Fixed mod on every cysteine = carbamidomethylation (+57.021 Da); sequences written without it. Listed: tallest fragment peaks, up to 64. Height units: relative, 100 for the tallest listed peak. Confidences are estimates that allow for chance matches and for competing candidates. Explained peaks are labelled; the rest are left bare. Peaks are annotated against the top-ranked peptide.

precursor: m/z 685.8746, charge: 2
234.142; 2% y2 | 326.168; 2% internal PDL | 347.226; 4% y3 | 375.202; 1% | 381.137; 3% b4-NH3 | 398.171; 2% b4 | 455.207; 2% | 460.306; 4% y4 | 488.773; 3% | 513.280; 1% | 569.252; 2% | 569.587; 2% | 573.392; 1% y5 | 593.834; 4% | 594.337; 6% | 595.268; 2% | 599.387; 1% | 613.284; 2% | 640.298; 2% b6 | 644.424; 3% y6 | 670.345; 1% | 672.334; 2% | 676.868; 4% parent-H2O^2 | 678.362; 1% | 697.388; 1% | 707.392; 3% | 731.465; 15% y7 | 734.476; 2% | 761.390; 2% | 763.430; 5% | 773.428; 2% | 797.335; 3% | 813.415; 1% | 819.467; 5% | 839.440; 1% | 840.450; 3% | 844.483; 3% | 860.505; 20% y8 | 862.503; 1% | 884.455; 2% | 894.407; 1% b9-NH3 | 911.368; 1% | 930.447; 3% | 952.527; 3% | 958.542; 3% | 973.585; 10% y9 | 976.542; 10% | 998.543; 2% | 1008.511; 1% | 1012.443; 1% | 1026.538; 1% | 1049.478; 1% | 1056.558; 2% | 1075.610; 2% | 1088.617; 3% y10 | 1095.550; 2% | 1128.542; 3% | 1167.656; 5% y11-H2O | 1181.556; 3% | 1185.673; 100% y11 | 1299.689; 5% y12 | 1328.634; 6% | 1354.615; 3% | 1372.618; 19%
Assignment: ANPDLESALLISK
Confidence: high, 99%
Modified residues: none
Elemental formula: C60H103N15O21
Precursor error: -7.8 ppm
Bonds covered: 11 of 12
Protein: Histidine biosynthesis trifunctional protein (PDIGIT_LOCUS12493, A0A9W4XYA3)
Residues the ladder does not order: S12-K13

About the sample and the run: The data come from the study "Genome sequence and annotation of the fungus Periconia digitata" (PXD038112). Sample from Periconia digitata. The digest was prepared with trypsin. Instrument for these spectra: timsTOF Pro.